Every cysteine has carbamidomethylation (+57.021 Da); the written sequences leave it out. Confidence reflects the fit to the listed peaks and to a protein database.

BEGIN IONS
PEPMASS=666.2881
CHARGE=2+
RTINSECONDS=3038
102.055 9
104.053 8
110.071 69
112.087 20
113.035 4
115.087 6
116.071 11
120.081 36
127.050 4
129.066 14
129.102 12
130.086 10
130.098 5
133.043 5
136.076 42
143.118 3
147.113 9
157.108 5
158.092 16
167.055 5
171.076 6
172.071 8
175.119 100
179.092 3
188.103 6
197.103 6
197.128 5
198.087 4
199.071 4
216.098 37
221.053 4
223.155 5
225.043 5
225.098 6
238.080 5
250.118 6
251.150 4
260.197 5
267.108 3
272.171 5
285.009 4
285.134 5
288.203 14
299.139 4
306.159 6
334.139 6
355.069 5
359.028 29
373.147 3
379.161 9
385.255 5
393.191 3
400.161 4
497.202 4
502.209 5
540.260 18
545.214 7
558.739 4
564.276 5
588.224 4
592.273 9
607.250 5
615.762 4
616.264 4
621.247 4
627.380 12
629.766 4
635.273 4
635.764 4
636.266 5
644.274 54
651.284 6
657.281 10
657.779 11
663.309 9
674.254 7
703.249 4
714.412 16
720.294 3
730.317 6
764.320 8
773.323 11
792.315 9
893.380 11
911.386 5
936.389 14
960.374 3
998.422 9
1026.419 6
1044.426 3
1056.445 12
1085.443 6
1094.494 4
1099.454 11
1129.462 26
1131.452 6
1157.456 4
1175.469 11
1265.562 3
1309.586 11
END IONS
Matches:
1. TNYYVEFSMR + a sodium ion in place of a proton (+21.982 Da) (site open) - high, 90%
Species: Mus musculus; Observed mass: 1330.562 Da
Fragment matches:
104.053 imm(M)
112.087 imm(R-NH3)
120.081 imm(F)
136.076 imm(Y)
157.108 y1-H2O
158.092 y1-NH3
175.119 y1
188.103 a2
198.087 b2-H2O
199.071 b2-NH3
216.098 b2
306.159 y2
379.161 b3
393.191 y3
540.260 y4
558.739 y8(2+)
607.250 y9-NH3(2+)
615.762 y9(2+)
616.264 y9(2+) isotope
657.281 parent-H2O(2+)
657.779 parent-NH3(2+)
674.254 y5-NH3
764.320 a6
773.323 y6-NH3
792.315 b6
936.389 y7-NH3
998.422 a8
1026.419 b8
1099.454 y8-NH3
1129.462 a9
1157.456 b9

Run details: The sample comes from Mus musculus. Experimental condition: strain: CD1; material: plasma; extract: heparin-bound fraction; health: normal pancreas. Enzyme used for proteolysis: trypsin. Instrument used: Q Exactive.